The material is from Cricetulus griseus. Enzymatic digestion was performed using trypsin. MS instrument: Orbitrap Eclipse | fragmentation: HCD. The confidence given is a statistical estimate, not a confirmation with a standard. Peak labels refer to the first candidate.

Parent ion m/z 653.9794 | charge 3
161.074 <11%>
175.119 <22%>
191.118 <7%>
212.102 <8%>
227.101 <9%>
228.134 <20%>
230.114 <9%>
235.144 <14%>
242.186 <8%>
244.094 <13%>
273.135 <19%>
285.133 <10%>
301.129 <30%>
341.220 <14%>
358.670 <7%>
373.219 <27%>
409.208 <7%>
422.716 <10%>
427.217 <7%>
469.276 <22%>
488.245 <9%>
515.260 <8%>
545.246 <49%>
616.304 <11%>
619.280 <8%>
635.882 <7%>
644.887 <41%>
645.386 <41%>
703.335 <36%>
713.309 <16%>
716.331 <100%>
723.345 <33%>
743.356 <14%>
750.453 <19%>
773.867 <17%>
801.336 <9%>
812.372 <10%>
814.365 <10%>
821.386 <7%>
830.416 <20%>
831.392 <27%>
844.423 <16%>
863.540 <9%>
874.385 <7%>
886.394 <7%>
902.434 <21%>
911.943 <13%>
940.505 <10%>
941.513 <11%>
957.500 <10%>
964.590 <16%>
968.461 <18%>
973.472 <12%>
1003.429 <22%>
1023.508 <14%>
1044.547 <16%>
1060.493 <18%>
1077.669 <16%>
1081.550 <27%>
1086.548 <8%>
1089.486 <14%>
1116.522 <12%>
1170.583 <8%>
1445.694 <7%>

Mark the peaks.
175.119	y1 +R
619.280	y6
716.331	y7 +P
358.670	y7^2
844.423	y8 +K
422.716	y8^2
957.500	y9 +L
1086.548	y10 +E
1445.694	y13 +PMM
723.345	y13^2
773.867	y14^2 +T
830.416	y15^2 +I
911.943	y16^2 +Y
301.129	b2 +HY
515.260	b4 +IT
743.356	b6 +PM
874.385	b7 +M
1003.429	b8 +E
1116.522	b9 +L
273.135	a2

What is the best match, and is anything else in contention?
{"HYITPMMELKPNAGSDR": "very strong"}

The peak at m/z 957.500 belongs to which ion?
The signal at m/z 957.500 is annotated y9: the last 9 residues (LKPNAGSDR), charge 1+.

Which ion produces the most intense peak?
At m/z 716.331: y7, corresponding to the last 7 residues (PNAGSDR), charge 1+.

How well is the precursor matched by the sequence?
Error -9.1 ppm vs. calculated m/z 653.9854.

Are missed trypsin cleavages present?
No.